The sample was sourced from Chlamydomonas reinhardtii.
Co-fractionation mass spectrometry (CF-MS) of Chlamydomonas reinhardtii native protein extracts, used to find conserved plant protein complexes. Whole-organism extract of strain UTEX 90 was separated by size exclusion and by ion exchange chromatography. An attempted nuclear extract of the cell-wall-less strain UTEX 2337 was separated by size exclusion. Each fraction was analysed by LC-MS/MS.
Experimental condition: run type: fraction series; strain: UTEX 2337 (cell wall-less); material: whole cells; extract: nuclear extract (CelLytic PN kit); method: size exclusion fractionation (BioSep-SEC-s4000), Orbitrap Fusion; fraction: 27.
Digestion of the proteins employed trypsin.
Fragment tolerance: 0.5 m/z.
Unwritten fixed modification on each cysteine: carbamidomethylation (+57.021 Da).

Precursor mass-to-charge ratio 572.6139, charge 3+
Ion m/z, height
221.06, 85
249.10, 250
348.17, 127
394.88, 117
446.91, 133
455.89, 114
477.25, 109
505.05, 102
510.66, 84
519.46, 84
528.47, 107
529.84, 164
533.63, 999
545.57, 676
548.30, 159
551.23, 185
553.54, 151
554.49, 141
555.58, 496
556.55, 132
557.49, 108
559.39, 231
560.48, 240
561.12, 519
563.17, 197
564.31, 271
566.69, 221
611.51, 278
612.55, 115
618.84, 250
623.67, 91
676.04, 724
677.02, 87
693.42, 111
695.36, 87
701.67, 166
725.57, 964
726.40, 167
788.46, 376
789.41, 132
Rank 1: EHVEAM(ox)SKPSDVVGSK - 0.90
Precursor mass error: +0.2 ppm; Protein match: Glutamyl-tRNA reductase (HemA, Q9FPR7); Location: 344-359; Taxon: Chlamydomonas reinhardtii; Order not shown by the fragments: A5-K8, P9-K16
What each peak is:
725.57,y14++
676.04,y13++
788.46,y8
611.51,y12++
249.10,b2-H2O
529.84,y15+++
789.41,y8 iso1
394.88,y8++
455.89,b8-H2O++
477.25,b4-H2O
695.36,b6-H2O